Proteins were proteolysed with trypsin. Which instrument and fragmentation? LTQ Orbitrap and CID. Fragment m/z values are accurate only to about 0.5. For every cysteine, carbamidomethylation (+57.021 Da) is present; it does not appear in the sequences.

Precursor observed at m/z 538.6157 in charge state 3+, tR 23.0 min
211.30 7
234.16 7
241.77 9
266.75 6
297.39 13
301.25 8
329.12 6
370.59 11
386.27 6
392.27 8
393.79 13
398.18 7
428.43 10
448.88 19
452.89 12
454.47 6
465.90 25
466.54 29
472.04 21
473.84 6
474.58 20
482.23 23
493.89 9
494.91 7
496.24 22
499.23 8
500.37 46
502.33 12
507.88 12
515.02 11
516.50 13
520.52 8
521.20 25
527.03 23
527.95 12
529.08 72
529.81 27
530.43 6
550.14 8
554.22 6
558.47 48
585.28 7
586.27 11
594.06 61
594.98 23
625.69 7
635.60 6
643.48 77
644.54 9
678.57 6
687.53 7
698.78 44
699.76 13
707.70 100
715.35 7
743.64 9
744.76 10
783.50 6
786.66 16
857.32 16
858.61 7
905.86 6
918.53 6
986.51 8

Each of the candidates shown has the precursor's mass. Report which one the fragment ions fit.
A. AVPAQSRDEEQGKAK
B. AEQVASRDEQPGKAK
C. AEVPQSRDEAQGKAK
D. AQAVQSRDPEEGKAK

Option B: AEQVASRDEQPGKAK. Totals of matched b and y ions: 4 for A, 14 for B, 3 for C and 8 for D.

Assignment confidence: 99%
Assignments: {"y13++": 707.70, "y12++": 643.48, "y11++": 594.06, "y10++": 558.47, "y5": 500.37, "b13++": 698.78, "b5-NH3 or y5-H2O": 482.23, "y13+++": 472.04, "b8": 857.32, "b6": 586.27, "y9++ or y14+++": 515.02, "b9++": 493.89, "a3": 301.25, "b5": 499.23, "b9": 986.51, "b3": 329.12, "y4-NH3": 386.27}